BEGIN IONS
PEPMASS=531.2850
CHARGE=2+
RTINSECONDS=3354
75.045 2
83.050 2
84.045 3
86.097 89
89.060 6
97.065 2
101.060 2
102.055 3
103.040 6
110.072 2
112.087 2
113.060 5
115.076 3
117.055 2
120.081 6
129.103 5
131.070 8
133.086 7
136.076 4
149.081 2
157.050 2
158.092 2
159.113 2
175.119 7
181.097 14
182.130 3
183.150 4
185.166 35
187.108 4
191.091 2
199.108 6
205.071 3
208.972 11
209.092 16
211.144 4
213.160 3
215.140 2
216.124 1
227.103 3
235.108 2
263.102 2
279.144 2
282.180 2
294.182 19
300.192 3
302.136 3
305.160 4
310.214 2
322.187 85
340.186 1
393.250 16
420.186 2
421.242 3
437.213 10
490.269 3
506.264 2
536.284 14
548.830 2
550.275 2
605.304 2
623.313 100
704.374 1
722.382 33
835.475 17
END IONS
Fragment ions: y(1) = 175.119, y(2) = 322.187, y(3) = 437.213, y(4) = 536.284, y(5) = 623.313, y(6) = 722.382, b(2) = 227.103, b(3) = 340.186, y(1)-NH3 = 158.092, y(2)-NH3 = 305.160, y(3)-NH3 = 420.186, y(5)-H2O = 605.304, y(6)-H2O = 704.374, b(2)-H2O = 209.092, b(4)-H2O = 421.242, a(1) = 102.055, a(2) = 199.108, internal-VS-CO = 159.113, internal-PL-CO = 183.150, internal-LV-CO = 185.166, internal-VS = 187.108, internal-PL = 211.144, internal-LV = 213.160, internal-DF-CO = 235.108, internal-DF = 263.102, internal-LVS-H2O = 282.180, internal-LVS = 300.192, internal-SVD = 302.136, internal-PLV = 310.214, immonium E-H2O = 84.045, immonium L/I = 86.097, immonium R-NH3 = 112.087, immonium F = 120.081
Candidate: EPLVSVDFR, 99%
Modifications: none | Chemical formula: C48H76N12O15 | Theoretical neutral mass: 1060.5553 Da | Matched intensity: 74% | Bonds covered: 7 of 8 | Precursor neutral mass: 1060.555 Da | Cleavage: one end was not made by the enzyme | Order not shown by the fragments: E1-P2

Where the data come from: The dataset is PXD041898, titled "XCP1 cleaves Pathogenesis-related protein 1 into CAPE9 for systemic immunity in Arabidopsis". organism=Arabidopsis thaliana. Leaf powder extracted in 1% TFA, pH adjusted, C18 cleanup, Superdex Peptide size fractionation, C18 ZipTip desalting; nanoUHPLC 95 min gradient 8-40% ACN, Q Exactive HF DDA, top 20. Conditions of this sample: material: Leaf; genotype: wild type; treatment: salicylic acid. Proteins were subjected to digestion with trypsin. Analysis was carried out on Q Exactive HF.